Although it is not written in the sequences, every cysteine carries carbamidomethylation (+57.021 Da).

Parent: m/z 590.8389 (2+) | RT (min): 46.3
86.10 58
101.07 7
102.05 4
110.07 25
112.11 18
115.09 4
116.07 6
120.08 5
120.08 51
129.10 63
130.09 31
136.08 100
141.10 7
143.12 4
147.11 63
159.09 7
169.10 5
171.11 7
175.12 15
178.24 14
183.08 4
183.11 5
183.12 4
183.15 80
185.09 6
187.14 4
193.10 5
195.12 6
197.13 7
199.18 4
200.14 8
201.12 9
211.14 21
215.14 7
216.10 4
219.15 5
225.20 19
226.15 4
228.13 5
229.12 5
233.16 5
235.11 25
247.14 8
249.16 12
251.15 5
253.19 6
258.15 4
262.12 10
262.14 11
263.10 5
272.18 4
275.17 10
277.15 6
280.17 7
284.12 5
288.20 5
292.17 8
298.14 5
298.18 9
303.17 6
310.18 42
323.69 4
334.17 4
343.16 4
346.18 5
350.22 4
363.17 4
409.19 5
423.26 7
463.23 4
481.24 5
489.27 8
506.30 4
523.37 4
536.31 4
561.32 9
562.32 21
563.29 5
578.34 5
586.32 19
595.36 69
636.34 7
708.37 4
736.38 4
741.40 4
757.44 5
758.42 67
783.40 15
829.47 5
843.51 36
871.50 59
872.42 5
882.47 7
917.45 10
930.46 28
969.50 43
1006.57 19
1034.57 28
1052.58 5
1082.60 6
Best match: [+26.0157]-RALLDYLYK
Assignment confidence: likely
Measured neutral mass: 1179.663 Da
What each peak is:
86.10	immonium L/I
129.10	y1-H2O+
130.09	y1-NH3+
136.08	immonium Y
147.11	y1+
183.12	b1+
292.17	y2-H2O+
310.18	y2+
350.22	b3-NH3+
423.26	y3+
586.32	y4+
595.36	b5+
741.40	b6-NH3+
758.42	b6+
843.51	a7+
871.50	b7+
1006.57	a8+
1034.57	b8+

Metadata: Sample from Prevotella intermedia ATCC 25611 = DSM 20706. The sample: strain: ATCC 25611; medium: brain-heart infusion and tryptic soy broth with hemin, vitamin K and cysteine; time: 24 h growth. Enzymatic digestion was performed using trypsin. The experiment used Orbitrap Fusion Lumos as its mass spectrometer.